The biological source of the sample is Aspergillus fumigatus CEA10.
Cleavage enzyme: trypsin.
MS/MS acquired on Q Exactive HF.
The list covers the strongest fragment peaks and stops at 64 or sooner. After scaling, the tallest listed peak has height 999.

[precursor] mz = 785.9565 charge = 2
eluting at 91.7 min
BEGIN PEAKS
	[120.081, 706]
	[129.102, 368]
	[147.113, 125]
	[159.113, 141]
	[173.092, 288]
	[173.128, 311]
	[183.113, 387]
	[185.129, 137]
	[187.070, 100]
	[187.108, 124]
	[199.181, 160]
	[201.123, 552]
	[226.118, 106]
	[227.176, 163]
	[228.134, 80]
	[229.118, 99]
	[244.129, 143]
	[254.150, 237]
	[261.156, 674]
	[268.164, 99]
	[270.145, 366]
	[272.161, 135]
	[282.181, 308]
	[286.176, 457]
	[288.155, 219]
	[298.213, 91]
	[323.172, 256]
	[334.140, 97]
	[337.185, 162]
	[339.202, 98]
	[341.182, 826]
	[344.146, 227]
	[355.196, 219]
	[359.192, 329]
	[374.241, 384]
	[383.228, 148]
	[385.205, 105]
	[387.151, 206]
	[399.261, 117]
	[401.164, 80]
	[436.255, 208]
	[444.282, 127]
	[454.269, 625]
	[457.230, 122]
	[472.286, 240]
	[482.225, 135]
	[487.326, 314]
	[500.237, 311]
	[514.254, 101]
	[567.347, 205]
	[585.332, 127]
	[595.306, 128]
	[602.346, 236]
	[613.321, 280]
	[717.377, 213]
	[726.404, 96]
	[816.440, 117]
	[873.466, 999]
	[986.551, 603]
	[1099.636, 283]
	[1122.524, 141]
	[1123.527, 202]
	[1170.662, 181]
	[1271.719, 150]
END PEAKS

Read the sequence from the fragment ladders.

The precursor ion at m/z 785.9565 carries charge 2+, so its neutral mass is 1569.898 Da.

Here is the y series, read from the C-terminus and starting from water plus a proton (19.018):
y1 147.113: +128.095 = K
y2 261.156: +114.043 = N
y3 374.241: +113.085 = L/I
y4 487.326: +113.085 = L/I
y5 602.346: +115.020 = D
y6 717.377: +115.031 = D
y7 816.440: +99.063 = V
y8 873.466: +57.026 = G
y9 986.551: +113.085 = L/I
y10 1099.636: +113.085 = L/I
y11 1170.662: +71.026 = A
y12 1271.719: +101.057 = T
Whole peptide (MH+) minus the last y ion: 299.19 = a gap of unknown composition

Reading, N- to C-terminus: (299.19 Da)TALLGVDDLLNK (unresolved stretches are given as masses). L = Leu or Ile.

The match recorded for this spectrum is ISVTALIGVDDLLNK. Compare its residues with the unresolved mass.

The gap of 299.19 is ISV, calculated 299.185.
The peptide's calculated mass is 1569.898 Da.

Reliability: 0.99
Fragment assignments: 129.102 is y1-H2O; 147.113 is y1; 159.113 is SV-CO internal; 173.092 is TA internal; 173.128 is a2; 183.113 is b2-H2O; 185.129 is AL internal; 187.108 is SV internal; 199.181 is LI-CO internal; 201.123 is b2; 227.176 is LI internal; 228.134 is LN internal; 229.118 is DL internal; 244.129 is y2-NH3; 254.150 is VTA-H2O internal; 261.156 is y2; 268.164 is TAL-H2O internal; 270.145 is SVT-H2O internal; 272.161 is VTA internal; 282.181 is b3-H2O; 286.176 is TAL internal; 288.155 is SVT internal; 298.213 is ALI internal; 344.146 is DDL internal; 359.192 is SVTA internal; 374.241 is y3; 383.228 is b4-H2O; 385.205 is IGVD internal; 387.151 is GVDD internal; 399.261 is TALI internal; 454.269 is b5-H2O; 457.230 is DDLL internal; 487.326 is y4; 567.347 is b6-H2O; 602.346 is y5; 717.377 is y6; 816.440 is y7; 873.466 is y8; 986.551 is y9; 1099.636 is y10; 1170.662 is y11; 1271.719 is y12